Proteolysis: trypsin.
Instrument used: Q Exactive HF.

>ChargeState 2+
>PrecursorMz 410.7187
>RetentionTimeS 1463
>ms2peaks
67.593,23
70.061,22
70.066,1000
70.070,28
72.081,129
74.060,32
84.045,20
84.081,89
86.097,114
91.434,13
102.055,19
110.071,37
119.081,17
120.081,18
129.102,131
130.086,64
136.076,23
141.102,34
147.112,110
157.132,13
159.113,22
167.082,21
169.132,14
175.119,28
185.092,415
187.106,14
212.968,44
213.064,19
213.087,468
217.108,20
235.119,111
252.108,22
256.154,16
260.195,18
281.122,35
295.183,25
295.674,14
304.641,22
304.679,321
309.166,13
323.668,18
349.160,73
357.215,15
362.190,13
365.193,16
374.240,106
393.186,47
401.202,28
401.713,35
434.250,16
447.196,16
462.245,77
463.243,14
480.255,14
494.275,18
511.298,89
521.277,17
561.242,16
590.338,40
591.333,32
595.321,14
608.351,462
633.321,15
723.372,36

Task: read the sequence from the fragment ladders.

Neutral precursor mass: 819.423 Da, from m/z 410.7187 at charge 2+.

y ladder as read from the C-terminus, with water plus a proton (19.018) as the base:
y1 147.112: +128.094 = K
y2 260.195: +113.083 = L/I
y3 374.240: +114.045 = N
y4 511.298: +137.058 = H
y5 608.351: +97.053 = P
y6 723.372: +115.021 = D
From the last y ion to the whole peptide (MH+): 97.06 = P

With a proton (1.007) as the starting point, the b ladder from the N-terminus reads:
b2 213.087: +212.080 = a mass that would fit D + P
b4 447.196: +234.109 = a mass that would fit A + Y, or F + S, or H + P
b5 561.242: +114.046 = N
Delta (MH+ - H2O - last b): 241.18 = a mass that would fit K + L/I

So the match is PDPHNLK, and its mass works out to 819.424 Da. The mass differences alone cannot distinguish L from I.

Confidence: almost certain
Fragment ions:
* 70.066 = immonium P
* 213.087 = b2
* 608.351 = y5
* 185.092 = a2
* 304.679 = y5^2
* 129.102 = y1-H2O
* 86.097 = immonium L/I
* 235.119 = internal PH
* 147.112 = y1
* 374.240 = y3
* 84.081 = immonium K-NH3
* 511.298 = y4
* 462.245 = internal PHNL
* 349.160 = internal PHN
* 130.086 = y1-NH3
* 110.071 = immonium H
* 723.372 = y6
* 401.713 = parent-H2O^2
* 281.122 = b5^2
* 591.333 = y5-NH3
* 252.108 = internal HN
* 494.275 = y4-NH3
* 260.195 = y2
* 447.196 = b4
* 256.154 = y4^2
* 365.193 = internal HNL
* 561.242 = b5
* 357.215 = y3-NH3
* 362.190 = y6^2